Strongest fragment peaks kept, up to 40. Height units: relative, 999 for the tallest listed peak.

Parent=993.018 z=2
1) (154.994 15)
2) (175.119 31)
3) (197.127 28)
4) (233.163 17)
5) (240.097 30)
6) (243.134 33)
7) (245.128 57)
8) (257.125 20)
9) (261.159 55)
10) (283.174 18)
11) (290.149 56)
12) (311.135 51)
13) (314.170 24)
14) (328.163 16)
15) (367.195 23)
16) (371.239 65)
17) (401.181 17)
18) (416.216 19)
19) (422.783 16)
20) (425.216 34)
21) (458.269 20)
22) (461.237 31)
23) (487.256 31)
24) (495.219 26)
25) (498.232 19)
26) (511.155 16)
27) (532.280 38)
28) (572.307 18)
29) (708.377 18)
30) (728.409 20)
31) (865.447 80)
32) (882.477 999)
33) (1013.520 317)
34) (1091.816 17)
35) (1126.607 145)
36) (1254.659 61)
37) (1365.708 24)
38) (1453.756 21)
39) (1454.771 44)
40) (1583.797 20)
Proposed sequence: AAFLEAQQLMPGGVNSPVR, high, 99%
Molecular formula: C87H141N25O26S | Calculated mass: 1984.0200 Da | Share of listed intensity explained: 83% | Bond coverage: 11 of 18 | Protein match: Glutamate-1-semialdehyde 2,1-aminomutase (hemL, A0A0B6ABE9) | Neutral mass: 1984.021 Da
Ions assigned: y1 = 175.119, int(PV) = 197.127, int(FL-28) = 233.163, int(LE) = 243.134, int(QQ) = 257.125, int(FL) = 261.159, b3 = 290.149, int(LEA) = 314.170, int(AQQ) = 328.163, y3 = 371.239, int(PGGVN) = 425.216, y4 = 458.269, int(AFLE) = 461.237, b5 = 532.280, y5 = 572.307, y7 = 728.409, y9-17 = 865.447, y9 = 882.477, y10 = 1013.520, y11 = 1126.607, y12 = 1254.659, y13-17 = 1365.708, y14 = 1453.756

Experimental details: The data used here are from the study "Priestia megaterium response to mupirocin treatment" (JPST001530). Organism: Priestia megaterium NBRC 15308 = ATCC 14581. Conditions of this sample: strain: NBRC 15308 (ATCC 14581). Proteolytic enzyme: trypsin. The peptides were measured on Q Exactive.